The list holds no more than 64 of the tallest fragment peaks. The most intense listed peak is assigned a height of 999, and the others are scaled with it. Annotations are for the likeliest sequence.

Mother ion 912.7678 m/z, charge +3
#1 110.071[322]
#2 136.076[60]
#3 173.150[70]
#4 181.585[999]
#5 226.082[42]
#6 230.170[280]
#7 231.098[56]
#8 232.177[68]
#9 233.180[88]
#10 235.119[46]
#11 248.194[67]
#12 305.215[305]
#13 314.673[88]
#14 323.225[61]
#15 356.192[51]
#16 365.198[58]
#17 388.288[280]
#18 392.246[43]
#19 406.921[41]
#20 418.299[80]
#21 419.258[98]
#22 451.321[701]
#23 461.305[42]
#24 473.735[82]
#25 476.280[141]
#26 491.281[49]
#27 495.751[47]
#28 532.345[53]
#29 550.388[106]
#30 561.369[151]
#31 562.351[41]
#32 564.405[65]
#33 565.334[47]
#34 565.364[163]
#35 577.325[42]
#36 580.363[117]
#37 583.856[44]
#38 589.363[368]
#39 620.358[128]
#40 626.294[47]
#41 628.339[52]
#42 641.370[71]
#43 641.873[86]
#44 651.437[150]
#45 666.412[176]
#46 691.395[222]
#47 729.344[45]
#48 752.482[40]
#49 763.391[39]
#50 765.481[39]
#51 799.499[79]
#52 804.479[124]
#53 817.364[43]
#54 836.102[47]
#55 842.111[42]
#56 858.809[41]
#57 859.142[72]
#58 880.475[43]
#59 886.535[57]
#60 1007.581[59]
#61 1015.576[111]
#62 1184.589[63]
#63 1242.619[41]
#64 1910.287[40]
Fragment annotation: 451.321: y_1 +K(tmtpro) | 565.364: y_2 +N | 666.412: y_3 +T | 1007.581: y_6 +NNI | 419.258: b_1 +(tmtpro)-N | 476.280: b_2 +G | 589.363: b_3 +L | 799.499: b_5 +PL | 886.535: b_6 +S | 1015.576: b_7 +E | 561.369: a_3 | 110.071: imm H | 305.215: cleaved tag
Putative IDs:
1) (tmtpro)-NGLPLSEHS(ph)S(ph)NENNITNK(tmtpro), near certain, 98%
PTMs: a TMTpro tag on the N-terminus, phosphorylation on S9, phosphorylation on S10 and a TMTpro tag on K18
Molecular formula: C96[13C]14H182N28[15N]4O44P2
Theoretical neutral mass: 2735.2814 Da
Precursor error: +0.1 ppm
Intensity explained: 37%
Source protein: Regulator of chromosome condensation-PP1-interacting protein (PF3D7_0919900, Q8I2V4)
Precursor neutral mass: 2735.282 Da
Order taken from the database: P4-L5, H8-E12, N13-I15

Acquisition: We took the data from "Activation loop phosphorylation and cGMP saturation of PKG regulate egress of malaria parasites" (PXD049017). The sample derives from Plasmodium falciparum 3D7. Sample conditions: strain: 3D7; material: schizonts; treatment: compound 2 for 2 h then washout for 15 min; extract: phosphopeptides (SMOAC TiO2 and Fe-NTA), high pH reversed-phase fraction; tmt mix: PKG-GFP control, pkg T695A and pkg T695E lines (rapamycin treated), 3 biological x 2 technical replicates; fraction: 4. The protease here was trypsin. The spectra come from Orbitrap Eclipse, and fragmentation was by HCD.